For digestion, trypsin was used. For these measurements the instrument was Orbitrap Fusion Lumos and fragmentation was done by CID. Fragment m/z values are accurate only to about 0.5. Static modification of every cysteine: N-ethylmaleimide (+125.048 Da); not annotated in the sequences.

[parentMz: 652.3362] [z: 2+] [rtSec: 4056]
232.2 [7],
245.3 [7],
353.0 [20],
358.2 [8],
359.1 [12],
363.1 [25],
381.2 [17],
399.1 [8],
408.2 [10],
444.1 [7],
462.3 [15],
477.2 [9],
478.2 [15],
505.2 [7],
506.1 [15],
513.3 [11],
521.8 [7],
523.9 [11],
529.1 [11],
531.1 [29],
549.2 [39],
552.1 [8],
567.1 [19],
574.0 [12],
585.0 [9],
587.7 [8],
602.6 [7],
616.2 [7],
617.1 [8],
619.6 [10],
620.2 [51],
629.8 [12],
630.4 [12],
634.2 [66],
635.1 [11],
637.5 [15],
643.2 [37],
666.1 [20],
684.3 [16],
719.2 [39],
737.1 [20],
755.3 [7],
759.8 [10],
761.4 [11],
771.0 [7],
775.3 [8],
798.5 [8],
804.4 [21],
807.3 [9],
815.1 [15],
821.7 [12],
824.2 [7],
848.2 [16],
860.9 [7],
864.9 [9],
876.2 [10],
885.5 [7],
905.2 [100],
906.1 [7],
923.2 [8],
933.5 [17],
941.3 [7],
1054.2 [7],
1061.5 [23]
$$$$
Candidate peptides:
  EIGVGEVASVMGR (very strong)
Modified residues: none
Matched intensity: 50%
Bond coverage: 10 of 12
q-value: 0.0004
Residues whose order the peaks leave open: G3-V4, G12-R13
Annotated peaks:
- 232.2: y2
- 363.1: y3
- 381.2: b4-H2O
- 399.1: b4
- 462.3: y4
- 531.1: y5-H2O or y11²⁺
- 549.2: y5
- 567.1: b6-H2O
- 585.0: b6
- 587.7: y12²⁺
- 620.2: y6
- 643.2: precursor-H2O²⁺
- 684.3: b7
- 719.2: y7
- 737.1: b8-H2O
- 755.3: b8
- 824.2: b9-H2O
- 848.2: y8
- 905.2: y9
- 906.1: y9 M+1
- 941.3: b10
- 1061.5: y11